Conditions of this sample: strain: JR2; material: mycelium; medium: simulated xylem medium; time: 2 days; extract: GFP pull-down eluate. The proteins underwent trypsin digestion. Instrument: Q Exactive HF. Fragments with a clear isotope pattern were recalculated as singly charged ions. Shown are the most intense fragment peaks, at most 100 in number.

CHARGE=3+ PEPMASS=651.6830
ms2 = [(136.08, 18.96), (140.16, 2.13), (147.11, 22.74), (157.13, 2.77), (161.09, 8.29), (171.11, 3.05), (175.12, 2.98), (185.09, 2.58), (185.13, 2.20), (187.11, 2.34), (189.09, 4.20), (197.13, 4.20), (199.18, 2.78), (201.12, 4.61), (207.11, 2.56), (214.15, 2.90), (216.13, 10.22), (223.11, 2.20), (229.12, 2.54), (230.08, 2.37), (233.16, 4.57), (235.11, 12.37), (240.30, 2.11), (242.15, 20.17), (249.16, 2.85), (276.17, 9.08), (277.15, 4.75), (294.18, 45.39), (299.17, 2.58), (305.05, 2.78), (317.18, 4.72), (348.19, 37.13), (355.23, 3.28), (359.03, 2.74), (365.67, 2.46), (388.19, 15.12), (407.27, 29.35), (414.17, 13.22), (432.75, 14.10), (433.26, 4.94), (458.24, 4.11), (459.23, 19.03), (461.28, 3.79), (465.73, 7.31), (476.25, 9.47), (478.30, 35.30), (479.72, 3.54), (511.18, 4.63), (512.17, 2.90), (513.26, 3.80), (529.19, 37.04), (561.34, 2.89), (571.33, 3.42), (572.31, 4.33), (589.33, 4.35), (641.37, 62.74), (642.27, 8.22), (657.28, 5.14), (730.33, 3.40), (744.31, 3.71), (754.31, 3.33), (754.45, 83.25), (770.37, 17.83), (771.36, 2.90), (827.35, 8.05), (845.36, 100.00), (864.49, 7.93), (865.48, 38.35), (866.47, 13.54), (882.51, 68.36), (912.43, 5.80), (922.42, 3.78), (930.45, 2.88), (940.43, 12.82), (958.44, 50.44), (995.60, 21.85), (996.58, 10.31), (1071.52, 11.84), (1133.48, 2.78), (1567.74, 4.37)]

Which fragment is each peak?
136.08 = imm. Y; 147.11 = y1; 157.13 = internal-AL-CO; 161.09 = a2; 185.13 = internal-AL; 189.09 = b2; 201.12 = internal-DL-CO; 207.11 = internal-YA-CO; 214.15 = internal-LQ-CO; 216.13 = internal-SK; 229.12 = internal-DL; 230.08 = internal-ND; 235.11 = internal-YA; 242.15 = internal-LQ; 276.17 = y2-H2O; 277.15 = y2-NH3; 294.18 = y2; 299.17 = b3-H2O; 317.18 = b3; 348.19 = internal-LYA; 355.23 = internal-LLQ; 365.67 = b7++; 407.27 = y3; 461.28 = y4-NH3; 476.25 = internal-QLYA; 478.30 = y4; 479.72 = b9++; 529.19 = internal-PSNDD; 641.37 = y5; 730.33 = b7; 754.45 = y6; 827.35 = b8-H2O; 845.36 = b8; 865.48 = y7-NH3; 882.51 = y7; 930.45 = a9; 940.43 = b9-H2O; 958.44 = b9; 995.60 = y8

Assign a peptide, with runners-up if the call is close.
1) TSKPSNDDLLQLYALFK - 99%

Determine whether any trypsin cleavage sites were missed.
No, none.

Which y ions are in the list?
y1, y2, y3, y4, y5, y6, y7 and y8.